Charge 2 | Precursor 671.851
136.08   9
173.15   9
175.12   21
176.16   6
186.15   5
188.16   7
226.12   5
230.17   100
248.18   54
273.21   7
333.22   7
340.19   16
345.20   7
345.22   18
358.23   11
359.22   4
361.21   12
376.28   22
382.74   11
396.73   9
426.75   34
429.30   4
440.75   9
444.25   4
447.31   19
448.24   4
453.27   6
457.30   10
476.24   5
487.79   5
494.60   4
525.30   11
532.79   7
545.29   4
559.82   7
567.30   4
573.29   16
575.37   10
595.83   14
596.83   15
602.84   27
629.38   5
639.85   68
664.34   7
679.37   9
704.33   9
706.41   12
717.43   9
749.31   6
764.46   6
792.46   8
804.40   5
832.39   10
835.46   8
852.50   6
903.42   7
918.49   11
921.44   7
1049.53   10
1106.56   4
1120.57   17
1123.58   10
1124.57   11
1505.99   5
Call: [TMT6plex]-MM[Oxidation]EMQAK[TMT6plex]
Posterior probability: 85%
Mods: a TMT 6/10/11-plex tag on the N-terminus, oxidation on M2 and a TMT 6/10/11-plex tag on K7
Molecular formula: C50[13C]8H101N11[15N]2O16S3
Observed mass: 1341.687 Da
Order not fixed by the main ion series: none
Peak annotations:
136.08   9 none
173.15   9 none
175.12   21 none
176.16   6 none
186.15   5 none
188.16   7 none
226.12   5 none
230.17   100 tag ion
248.18   54 none
273.21   7 none
333.22   7 a1
340.19   16 none
345.20   7 y4-NH3(2+)
345.22   18 none
358.23   11 none
359.22   4 none
361.21   12 b1
376.28   22 y1
382.74   11 none
396.73   9 none
426.75   34 none
429.30   4 y2-H2O
440.75   9 none
444.25   4 b2-CH4SO
447.31   19 y2
448.24   4 none
453.27   6 none
457.30   10 none
476.24   5 none
487.79   5 none
494.60   4 none
525.30   11 none
532.79   7 none
545.29   4 none
559.82   7 none
567.30   4 none
573.29   16 b3-CH4SO
575.37   10 y3
595.83   14 none
596.83   15 none
602.84   27 none
629.38   5 none
639.85   68 p-CH4SO(2+)
664.34   7 none
679.37   9 none
704.33   9 b4-CH4SO
706.41   12 y4
717.43   9 none
749.31   6 none
764.46   6 none
792.46   8 none
804.40   5 none
832.39   10 b5-CH4SO
835.46   8 y5
852.50   6 none
903.42   7 b6-CH4SO
918.49   11 y6-CH4SO
921.44   7 none
1049.53   10 none
1106.56   4 none
1120.57   17 none
1123.58   10 none
1124.57   11 none
1505.99   5 none

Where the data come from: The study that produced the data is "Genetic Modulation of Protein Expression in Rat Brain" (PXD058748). Organism of origin: Rattus norvegicus. Sample conditions: material: whole brain. Proteins were subjected to digestion with trypsin. The measurements used Orbitrap Fusion as the mass spectrometer and HCD for fragmentation.